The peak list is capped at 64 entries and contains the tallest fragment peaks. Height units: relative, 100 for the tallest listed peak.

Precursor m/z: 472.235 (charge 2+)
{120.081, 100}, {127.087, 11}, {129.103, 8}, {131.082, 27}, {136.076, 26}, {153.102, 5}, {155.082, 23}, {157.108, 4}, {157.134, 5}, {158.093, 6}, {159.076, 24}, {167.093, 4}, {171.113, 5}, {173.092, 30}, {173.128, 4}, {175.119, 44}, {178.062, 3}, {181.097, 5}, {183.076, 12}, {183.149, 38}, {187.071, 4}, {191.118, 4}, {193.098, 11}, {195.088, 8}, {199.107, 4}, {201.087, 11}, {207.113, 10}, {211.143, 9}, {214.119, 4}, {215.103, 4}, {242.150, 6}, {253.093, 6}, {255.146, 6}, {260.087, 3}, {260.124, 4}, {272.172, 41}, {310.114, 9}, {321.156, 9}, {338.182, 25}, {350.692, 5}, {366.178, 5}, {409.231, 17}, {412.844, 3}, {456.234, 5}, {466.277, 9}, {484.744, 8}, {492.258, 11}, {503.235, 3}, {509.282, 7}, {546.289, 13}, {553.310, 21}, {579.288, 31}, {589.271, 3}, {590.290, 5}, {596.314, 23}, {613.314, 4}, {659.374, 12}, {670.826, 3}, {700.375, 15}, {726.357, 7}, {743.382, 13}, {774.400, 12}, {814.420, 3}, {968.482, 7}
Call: EAFSK(+43.01)YR
ID confidence: high
Molecular formula: C42H62N12O13; Bonds covered: 6 of 6; Protein's organism: Salpingoeca rosetta; Order not fixed by the main ion series: none
Assignments:
175.119: y(1)
338.182: y(2)
509.282: y(3)
596.314: y(4)
743.382: y(5)
814.420: y(6)
201.087: b(2)
157.108: y(1)-H2O
158.093: y(1)-NH3
321.156: y(2)-NH3
492.258: y(3)-NH3
579.288: y(4)-NH3
726.357: y(5)-NH3
183.076: b(2)-H2O
173.092: a(2)
120.081: immonium F
136.076: immonium Y

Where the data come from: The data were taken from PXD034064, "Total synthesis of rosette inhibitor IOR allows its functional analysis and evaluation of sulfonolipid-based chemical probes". For digestion, trypsin was used.